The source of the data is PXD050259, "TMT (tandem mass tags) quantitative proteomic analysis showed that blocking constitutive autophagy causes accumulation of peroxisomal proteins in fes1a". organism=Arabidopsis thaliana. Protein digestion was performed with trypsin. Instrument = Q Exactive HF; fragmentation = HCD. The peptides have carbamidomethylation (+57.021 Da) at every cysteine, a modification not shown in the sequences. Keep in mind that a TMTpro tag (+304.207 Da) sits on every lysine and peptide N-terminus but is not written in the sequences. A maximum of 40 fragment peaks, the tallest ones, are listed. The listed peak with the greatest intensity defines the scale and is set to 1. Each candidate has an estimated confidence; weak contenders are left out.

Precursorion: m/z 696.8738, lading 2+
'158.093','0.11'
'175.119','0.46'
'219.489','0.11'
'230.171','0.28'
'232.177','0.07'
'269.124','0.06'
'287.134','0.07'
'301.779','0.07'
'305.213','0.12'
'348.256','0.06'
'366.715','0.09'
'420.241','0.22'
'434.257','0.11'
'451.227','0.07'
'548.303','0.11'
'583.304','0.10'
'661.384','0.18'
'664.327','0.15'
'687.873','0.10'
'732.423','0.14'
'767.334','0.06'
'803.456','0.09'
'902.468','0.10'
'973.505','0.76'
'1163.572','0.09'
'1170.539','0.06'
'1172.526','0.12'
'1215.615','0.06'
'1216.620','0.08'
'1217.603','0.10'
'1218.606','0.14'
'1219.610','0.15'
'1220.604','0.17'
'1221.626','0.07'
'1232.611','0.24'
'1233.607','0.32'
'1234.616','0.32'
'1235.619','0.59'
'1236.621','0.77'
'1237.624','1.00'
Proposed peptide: DAGLAASQAER - near certain
Molecular formula: C51[13C]7H98N16[15N]2O21 | Error: +0.1 ppm | Order taken from the database: S7-E10
Labelled peaks: 973.505 is y10, 175.119 is y1, 420.241 is b1, 661.384 is b4, 732.423 is b5, 305.213 is whole tag, 158.093 is y1-NH3, 548.303 is b3, 687.873 is precursor-H2O++, 902.468 is y9, 803.456 is b6, 287.134 is y2-NH3